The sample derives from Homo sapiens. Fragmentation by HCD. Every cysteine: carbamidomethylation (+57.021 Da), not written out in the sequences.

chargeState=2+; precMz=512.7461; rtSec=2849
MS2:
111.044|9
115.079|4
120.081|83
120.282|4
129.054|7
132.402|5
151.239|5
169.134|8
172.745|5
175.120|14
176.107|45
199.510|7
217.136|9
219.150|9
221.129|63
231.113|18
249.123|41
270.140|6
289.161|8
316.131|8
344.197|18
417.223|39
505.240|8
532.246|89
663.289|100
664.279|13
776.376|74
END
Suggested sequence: FTIMDQNR (prob. 50%); alternatively FTLMDQNR (prob. 50%)
I/L variants: identical fragment masses.
Measured neutral mass: 1023.478 Da
Peak labels (top candidate): 663.289 = y5, 532.246 = y4, 120.081 = imm. F, 776.376 = y6, 221.129 = a2, 249.123 = b2, 417.223 = y3, 344.197 = b3-18, 231.113 = b2-18, 175.120 = y1, 289.161 = y2